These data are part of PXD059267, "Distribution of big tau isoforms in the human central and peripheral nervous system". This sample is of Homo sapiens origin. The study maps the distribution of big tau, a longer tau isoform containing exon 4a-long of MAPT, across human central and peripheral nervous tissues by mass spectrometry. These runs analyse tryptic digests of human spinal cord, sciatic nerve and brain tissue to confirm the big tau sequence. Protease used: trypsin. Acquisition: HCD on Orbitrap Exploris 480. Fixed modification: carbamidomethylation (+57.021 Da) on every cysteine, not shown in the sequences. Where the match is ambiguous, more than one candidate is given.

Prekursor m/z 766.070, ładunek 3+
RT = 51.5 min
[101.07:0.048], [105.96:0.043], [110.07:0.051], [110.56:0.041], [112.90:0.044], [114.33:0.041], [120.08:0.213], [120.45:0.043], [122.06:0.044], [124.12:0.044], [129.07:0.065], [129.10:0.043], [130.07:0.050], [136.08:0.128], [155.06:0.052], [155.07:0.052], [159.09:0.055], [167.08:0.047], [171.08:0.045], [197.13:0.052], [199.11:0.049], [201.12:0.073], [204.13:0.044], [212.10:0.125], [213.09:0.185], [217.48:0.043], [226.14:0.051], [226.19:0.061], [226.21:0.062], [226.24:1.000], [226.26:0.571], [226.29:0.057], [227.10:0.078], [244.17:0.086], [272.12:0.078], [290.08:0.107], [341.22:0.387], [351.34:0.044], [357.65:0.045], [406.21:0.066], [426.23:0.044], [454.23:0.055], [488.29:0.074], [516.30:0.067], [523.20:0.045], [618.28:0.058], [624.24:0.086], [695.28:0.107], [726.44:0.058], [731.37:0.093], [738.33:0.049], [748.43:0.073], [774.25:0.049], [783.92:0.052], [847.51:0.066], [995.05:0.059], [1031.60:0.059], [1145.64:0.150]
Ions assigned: y2 (244.17); y3 (341.22); y4 (488.29); y6 (748.43); y7 (847.51); y9 (1031.60); y9^2 (516.30); y11 (1145.64); b6^2 (357.65); y1-18 (129.10); GGP internal (212.10); Imm-F (120.08)
Candidate peptides: {"PCKCPAPNLLGGPSVFIFPPK": "90%"}
Mods: only the fixed ones
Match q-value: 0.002
Precursor neutral mass: 2295.188 Da
Specificity: one end was not made by the enzyme
Order taken from the database: P1-A6, P7-L10, P13-S14, F16-I17, P20-K21